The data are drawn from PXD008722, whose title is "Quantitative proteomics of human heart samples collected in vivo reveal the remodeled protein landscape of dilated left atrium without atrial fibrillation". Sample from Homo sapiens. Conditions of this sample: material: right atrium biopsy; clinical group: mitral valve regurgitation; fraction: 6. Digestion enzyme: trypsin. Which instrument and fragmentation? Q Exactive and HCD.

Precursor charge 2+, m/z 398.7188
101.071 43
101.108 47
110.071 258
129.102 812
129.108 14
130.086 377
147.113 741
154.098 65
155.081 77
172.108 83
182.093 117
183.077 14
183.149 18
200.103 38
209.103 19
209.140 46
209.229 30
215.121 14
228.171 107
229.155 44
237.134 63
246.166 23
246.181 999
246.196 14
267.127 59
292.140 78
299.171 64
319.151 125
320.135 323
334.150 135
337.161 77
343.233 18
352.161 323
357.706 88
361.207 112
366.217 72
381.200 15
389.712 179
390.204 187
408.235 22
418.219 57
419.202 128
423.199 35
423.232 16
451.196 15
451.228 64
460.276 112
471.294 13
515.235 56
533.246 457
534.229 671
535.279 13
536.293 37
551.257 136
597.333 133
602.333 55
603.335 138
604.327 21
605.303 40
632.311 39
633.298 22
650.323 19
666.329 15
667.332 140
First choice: QAHVDVK, probability 99%
Modified residues: none
Molecular formula: C34H57N11O11
Bond coverage: 5 of 6
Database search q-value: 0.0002
Protein: Succinate--CoA ligase [ADP-forming] subunit beta, mitochondrial (SUCLA2, Q9P2R7)
Location: 452-458
Precursor neutral mass: 795.423 Da
Fragment ions: y1+ 147.11, y2+ 246.18, y3+ 361.21, y4+ 460.28, y5+ 597.33, y5++ 299.17, b2+ 200.10, b3+ 337.16, b5+ 551.26, b6+ 650.32, y1-H2O+ 129.10, y1-NH3+ 130.09, y2-H2O+ 228.17, y2-NH3+ 229.16, b2-H2O+ 182.09, b2-NH3+ 183.08, b3-H2O+ 319.15, b3-NH3+ 320.14, b4-H2O+ 418.22, b4-NH3+ 419.20, b5-H2O+ 533.25, b5-NH3+ 534.23, b5-H2O++ 267.13, b6-H2O+ 632.31, b6-NH3+ 633.30, a1+ 101.07, a2+ 172.11, prec-H2O++ 389.71, prec-NH3++ 390.20, int. AH 209.10, int. HV-CO 209.14, int. HV 237.13, int. HVD 352.16, int. AHVD 423.20, int. HVDV 451.23, immonium K 101.11, immonium H 110.07